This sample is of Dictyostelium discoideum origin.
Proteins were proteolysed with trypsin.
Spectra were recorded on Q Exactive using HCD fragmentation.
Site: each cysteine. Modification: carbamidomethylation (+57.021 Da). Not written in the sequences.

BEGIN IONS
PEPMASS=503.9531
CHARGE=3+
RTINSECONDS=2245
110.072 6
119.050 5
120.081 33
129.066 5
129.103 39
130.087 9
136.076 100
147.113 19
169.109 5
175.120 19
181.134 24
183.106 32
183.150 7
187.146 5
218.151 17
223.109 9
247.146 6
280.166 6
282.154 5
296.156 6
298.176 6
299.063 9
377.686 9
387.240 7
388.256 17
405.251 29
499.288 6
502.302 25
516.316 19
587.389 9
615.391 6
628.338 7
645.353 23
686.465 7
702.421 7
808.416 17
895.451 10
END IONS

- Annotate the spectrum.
  imm Y 136.076; y1-H2O+ 129.103; b3+ 405.251; b4+ 502.302; y6+ 645.353; y5+ 516.316; y1+ 147.113; y4+ 388.256; y7+ 808.416; y2+ 218.151; y8+ 895.451; a5+ 587.389; y1-NH3+ 130.087; b3-H2O+ 387.240; b6+ 702.421; y6-NH3+ 628.338; y5-NH3+ 499.288; b5+ 615.391; int. PIS 298.176; int. PIS-H2O 280.166

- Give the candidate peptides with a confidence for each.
  KLYPISYEQGLAK (confident)

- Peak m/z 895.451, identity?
  For m/z 895.451, the assignment is y8+: the last 8 residues (SYEQGLAK), charge 1+.

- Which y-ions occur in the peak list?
  y1, y2, y4, y5, y6, y7 and y8.

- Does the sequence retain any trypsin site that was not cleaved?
  1: after K1.

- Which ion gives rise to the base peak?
  Identity of m/z 136.076: imm Y - the immonium ion of tyrosine.